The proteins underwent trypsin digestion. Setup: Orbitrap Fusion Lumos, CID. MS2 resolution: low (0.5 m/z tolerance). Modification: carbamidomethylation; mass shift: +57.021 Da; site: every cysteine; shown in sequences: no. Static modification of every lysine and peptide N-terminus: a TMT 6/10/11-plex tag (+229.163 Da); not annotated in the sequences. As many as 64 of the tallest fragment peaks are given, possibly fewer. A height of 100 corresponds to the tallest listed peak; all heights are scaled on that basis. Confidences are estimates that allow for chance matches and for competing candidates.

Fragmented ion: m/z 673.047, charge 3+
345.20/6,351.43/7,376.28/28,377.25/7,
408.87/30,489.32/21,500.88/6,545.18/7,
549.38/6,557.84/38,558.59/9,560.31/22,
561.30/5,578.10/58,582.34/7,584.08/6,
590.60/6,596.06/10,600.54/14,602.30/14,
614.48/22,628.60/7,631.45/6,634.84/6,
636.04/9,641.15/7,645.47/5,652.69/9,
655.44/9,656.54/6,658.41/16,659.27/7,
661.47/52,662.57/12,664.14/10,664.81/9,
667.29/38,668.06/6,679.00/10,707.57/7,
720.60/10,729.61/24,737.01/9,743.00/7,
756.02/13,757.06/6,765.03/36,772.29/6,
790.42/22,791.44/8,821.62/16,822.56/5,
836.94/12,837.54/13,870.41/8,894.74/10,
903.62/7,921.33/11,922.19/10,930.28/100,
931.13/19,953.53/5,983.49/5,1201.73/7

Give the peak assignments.
376.28 is y1, 489.32 is y2, 560.31 is y3, 661.47 is y4, 790.42 is y5, 903.62 is y6, 1201.73 is y9, 737.01 is y11++, 836.94 is y13++, 558.59 is y13+++, 345.20 is b1, 545.18 is b3, 408.87 is b5++, 557.84 is b8++, 614.48 is b9++, 679.00 is b10++, 729.61 is b11++, 765.03 is b12++, 821.62 is b13++, 870.41 is b6-NH3, 983.49 is b7-NH3, 756.02 is b12-H2O++, 667.29 is precursor-H2O+++, 377.25 is y1 iso1, 561.30 is y3 iso1, 662.57 is y4 iso1, 791.44 is y5 iso1

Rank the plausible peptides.
DAERDALNIETAIK
Confidence: 99%